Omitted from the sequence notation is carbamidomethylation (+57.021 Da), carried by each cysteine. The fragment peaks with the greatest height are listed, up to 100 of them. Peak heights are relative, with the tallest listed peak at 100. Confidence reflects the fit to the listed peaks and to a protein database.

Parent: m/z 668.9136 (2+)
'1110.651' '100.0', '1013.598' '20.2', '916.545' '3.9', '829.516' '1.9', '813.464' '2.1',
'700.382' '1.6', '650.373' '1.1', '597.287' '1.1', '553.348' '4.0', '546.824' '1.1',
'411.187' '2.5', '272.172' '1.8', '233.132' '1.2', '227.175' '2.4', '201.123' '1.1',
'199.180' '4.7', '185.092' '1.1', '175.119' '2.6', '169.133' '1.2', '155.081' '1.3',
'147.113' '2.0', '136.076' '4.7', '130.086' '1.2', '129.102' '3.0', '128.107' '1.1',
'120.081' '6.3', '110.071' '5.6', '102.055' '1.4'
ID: LIPPSSLDLLLR 0.90
Modifications: none; Elemental formula: C62H109N15O17; Theoretical neutral mass: 1335.8126 Da; Mass error: +0.0 ppm; Intensity explained: 77%; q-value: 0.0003; Stretches of unproven order: S6-L11
Fragment ions: 175.119 = y1, 185.092 = internal-PS, 199.180 = a2, 201.123 = internal-SL, 227.175 = b2, 546.824 = y10-H2O(2+), 597.287 = internal-PPSSLD, 829.516 = y7, 916.545 = y8, 1013.598 = y9, 1110.651 = y10

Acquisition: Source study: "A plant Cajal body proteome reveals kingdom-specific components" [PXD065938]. Organism(s): Nicotiana benthamiana. The sample: material: leaf nuclear fractions and isolated Cajal bodies; extract: fluorescence-activated sorted nuclei and particles, crosslink reversed; method: label-free, Orbitrap Exploris 480, top20 HCD; pooled peak list. Proteolytic enzyme: trypsin. Fragment m/z values are singly charged equivalents where a charge could be assigned, and as recorded otherwise.